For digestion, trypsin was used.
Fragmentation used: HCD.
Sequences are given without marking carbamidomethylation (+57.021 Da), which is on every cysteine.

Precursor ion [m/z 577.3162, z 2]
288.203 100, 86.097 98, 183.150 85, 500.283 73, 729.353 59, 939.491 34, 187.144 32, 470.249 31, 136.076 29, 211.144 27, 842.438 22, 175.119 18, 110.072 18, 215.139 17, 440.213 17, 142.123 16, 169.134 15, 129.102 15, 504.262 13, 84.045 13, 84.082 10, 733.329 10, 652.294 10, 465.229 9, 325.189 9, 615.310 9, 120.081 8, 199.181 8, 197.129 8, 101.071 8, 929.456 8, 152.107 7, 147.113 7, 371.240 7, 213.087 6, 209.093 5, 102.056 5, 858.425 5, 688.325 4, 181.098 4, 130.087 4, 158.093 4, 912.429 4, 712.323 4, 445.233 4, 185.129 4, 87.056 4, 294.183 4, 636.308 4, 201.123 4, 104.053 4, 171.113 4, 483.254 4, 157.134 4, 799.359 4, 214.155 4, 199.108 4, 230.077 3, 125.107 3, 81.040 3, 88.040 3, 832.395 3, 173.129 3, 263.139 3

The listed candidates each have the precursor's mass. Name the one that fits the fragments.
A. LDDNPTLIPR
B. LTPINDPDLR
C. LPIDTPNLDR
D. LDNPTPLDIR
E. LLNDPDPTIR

B; LTPINDPDLR. Matched b and y ions by option: 1 for A, 9 for B, 2 for C, 3 for D and 2 for E.

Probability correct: 99%
Annotation: {"y2": 288.203, "imm L/I": 86.097, "internal PI-28": 183.150, "y4": 500.283, "y6": 729.353, "y8": 939.491, "a2": 187.144, "y8^2": 470.249, "internal PI": 211.144, "y7": 842.438, "y1": 175.119, "b2": 215.139, "internal PIND": 440.213, "internal PINDPD": 652.294, "internal PIN": 325.189, "y5": 615.310, "b2-18": 197.129, "internal DP": 213.087, "internal TP-18": 181.098, "y1-17": 158.093, "y6-17": 712.323, "imm N": 87.056, "b3-18": 294.183, "internal TP-28": 171.113, "y4-17": 483.254, "internal TP": 199.108, "internal ND": 230.077, "imm D": 88.040}